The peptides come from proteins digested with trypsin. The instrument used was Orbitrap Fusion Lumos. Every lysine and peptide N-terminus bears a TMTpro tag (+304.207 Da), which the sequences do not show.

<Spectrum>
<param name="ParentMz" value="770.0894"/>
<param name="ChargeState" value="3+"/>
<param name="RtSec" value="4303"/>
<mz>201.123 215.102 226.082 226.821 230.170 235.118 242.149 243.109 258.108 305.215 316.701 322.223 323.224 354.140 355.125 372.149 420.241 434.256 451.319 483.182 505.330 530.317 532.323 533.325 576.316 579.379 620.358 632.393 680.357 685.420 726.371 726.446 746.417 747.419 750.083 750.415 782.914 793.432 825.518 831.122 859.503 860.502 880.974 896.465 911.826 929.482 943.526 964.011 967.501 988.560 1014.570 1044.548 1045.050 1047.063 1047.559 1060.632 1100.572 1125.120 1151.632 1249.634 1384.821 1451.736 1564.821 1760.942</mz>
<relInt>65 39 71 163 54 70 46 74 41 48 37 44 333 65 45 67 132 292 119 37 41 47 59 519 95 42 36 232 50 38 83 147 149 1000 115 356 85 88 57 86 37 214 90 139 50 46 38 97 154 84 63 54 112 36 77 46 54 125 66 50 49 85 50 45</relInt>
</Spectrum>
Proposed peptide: DISFEAPNAPHVFQK [0.99]
Calculated mass: 2307.2509 Da | Precursor mass error: -1.9 ppm | Backbone bonds with an ion: 10 of 14 | Order taken from the database: F4-E5, P7-A9, P10-H11
Peaks accounted for:
305.22 whole tag
420.24 b(1)+
451.32 y(1)+
505.33 a(2)+
530.32 y(6)++
533.33 b(2)+
579.38 y(2)+
620.36 b(3)+
726.45 y(3)+
782.91 b(12)-H2O++
825.52 y(4)+
896.47 b(5)+
929.48 b(14)++
967.50 b(6)+
1249.63 b(9)+
1564.82 b(12)-H2O+